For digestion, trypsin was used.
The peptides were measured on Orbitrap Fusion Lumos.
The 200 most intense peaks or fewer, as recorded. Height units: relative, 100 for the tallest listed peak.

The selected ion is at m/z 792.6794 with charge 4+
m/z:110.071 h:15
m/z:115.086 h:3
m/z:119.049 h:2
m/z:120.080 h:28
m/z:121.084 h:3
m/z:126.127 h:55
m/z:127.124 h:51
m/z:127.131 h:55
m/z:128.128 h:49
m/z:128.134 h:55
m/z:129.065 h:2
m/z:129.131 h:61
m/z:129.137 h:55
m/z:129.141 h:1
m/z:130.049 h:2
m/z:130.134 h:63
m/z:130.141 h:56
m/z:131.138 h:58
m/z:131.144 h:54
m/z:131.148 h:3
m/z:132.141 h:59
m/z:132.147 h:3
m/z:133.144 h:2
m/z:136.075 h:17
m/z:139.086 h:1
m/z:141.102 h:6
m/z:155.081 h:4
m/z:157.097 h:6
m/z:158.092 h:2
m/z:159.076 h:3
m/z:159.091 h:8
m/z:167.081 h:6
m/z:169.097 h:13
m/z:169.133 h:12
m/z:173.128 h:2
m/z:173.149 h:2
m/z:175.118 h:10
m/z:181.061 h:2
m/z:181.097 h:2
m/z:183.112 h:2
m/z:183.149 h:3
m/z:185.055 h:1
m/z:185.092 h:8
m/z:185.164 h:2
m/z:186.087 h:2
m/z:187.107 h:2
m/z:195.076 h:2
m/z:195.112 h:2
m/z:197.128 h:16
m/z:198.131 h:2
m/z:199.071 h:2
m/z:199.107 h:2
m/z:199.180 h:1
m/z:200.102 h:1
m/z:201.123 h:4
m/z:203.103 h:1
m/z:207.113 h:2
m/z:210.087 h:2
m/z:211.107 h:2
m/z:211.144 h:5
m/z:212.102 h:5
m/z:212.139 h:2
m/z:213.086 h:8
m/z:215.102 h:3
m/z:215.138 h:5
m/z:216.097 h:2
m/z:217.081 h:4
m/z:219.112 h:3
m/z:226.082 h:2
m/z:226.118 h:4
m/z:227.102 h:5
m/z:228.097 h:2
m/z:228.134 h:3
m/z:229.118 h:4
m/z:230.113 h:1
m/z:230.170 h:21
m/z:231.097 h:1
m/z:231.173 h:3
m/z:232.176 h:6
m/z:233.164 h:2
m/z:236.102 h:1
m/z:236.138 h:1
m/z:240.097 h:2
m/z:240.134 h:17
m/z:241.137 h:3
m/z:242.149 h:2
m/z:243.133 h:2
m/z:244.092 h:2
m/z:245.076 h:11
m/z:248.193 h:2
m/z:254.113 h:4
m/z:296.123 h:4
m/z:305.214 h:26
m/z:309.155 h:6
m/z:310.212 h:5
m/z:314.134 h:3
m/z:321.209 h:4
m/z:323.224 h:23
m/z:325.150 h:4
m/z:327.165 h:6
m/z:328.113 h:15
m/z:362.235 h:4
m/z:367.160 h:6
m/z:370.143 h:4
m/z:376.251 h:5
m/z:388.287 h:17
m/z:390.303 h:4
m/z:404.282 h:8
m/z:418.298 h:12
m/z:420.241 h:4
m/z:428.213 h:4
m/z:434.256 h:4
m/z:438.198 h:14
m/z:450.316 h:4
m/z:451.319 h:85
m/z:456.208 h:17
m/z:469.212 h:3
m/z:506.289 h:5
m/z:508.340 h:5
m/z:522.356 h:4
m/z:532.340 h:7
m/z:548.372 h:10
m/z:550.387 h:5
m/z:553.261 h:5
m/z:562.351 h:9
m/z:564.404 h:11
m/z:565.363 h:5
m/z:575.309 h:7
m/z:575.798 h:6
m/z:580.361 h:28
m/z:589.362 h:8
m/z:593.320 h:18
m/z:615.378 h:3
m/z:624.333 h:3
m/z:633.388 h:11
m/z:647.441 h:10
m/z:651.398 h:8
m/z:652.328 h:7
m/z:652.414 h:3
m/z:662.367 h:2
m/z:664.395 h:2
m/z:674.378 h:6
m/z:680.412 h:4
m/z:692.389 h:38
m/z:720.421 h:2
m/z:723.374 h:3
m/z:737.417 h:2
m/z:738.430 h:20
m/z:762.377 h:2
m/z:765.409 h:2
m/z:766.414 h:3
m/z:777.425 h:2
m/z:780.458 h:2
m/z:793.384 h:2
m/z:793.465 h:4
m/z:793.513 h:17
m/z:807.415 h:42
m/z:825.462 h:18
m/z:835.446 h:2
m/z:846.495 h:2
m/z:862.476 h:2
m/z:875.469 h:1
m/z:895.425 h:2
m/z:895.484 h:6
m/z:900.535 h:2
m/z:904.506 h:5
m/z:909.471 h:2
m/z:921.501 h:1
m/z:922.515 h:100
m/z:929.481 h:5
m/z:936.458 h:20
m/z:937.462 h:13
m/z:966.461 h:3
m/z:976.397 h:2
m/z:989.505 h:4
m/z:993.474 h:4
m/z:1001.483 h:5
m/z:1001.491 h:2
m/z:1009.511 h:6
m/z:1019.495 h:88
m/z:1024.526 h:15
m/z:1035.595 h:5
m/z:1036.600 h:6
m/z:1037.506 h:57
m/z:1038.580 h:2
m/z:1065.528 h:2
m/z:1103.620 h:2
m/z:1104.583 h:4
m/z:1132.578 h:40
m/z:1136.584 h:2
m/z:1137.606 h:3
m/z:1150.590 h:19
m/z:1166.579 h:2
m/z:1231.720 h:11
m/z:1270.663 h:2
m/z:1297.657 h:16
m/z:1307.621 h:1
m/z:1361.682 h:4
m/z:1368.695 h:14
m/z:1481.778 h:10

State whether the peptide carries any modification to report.
Yes, it carries a TMTpro tag on the N-terminus and a TMTpro tag on K26.

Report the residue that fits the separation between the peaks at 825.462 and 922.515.
Delta = 97.053; match: proline (P) (residue mass 97.053).

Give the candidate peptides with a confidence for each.
[TMTpro]-GSGSVDETLFALPAASEPVIPSSAEK[TMTpro] - 0.99

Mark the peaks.
451.319 (y1), 580.361 (y2), 651.398 (y3), 738.430 (y4), 825.462 (y5), 922.515 (y6), 1035.595 (y7), 1231.720 (y9), 362.235 (b1), 506.289 (b3), 593.320 (b4), 692.389 (b5), 807.415 (b6), 936.458 (b7), 1037.506 (b8), 1150.590 (b9), 1297.657 (b10), 1368.695 (b11), 1481.778 (b12), 562.351 (y2-18), 633.388 (y3-18), 720.421 (y4-18), 904.506 (y6-18), 835.446 (y14-17^2+), 575.309 (b4-18), 674.378 (b5-18), 1019.495 (b8-18), 1132.578 (b9-18), 664.395 (a5), 1009.511 (a8), 141.102 (int. PA-28), 157.097 (int. PS-28), 159.076 (int. AS), 167.081 (int. PS-18), 169.097 (int. PA), 169.133 (int. PV-28), 183.149 (int. LP-28), 185.092 (int. PS), 187.107 (int. SV), 197.128 (int. PV), 199.071 (int. SE-18), 199.107 (int. EP-28), 203.103 (int. ET-28), 211.144 (int. LP), 212.102 (int. AAS-18), 213.086 (int. ET-18), 215.102 (int. VD), 215.138 (int. TL), 217.081 (int. SE), 219.112 (int. FA), 227.102 (int. EP), 230.113 (int. AAS), 231.097 (int. ET), 240.134 (int. PAA), 245.076 (int. DE), 296.123 (int. SEP-18), 310.212 (int. PVI), 314.134 (int. SEP), 327.165 (int. PAAS), 456.208 (int. PAASE), 553.261 (int. PAASEP), 120.080 (F immonium), 305.214 (tag ion), 126.127 (reporter ion), 127.124 (reporter ion), 127.131 (reporter ion), 128.128 (reporter ion), 128.134 (reporter ion), 129.131 (reporter ion), 129.137 (reporter ion), 129.141 (reporter ion), 130.134 (reporter ion), 130.141 (reporter ion), 131.138 (reporter ion), 131.144 (reporter ion), 131.148 (reporter ion), 132.141 (reporter ion), 132.147 (reporter ion), 133.144 (reporter ion), 121.084 (F immonium M+1), 198.131 (int. PV M+1), 241.137 (int. PAA M+1), 937.462 (b7 M+1), 1036.600 (y7 M+1)

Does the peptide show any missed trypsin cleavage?
No site was missed.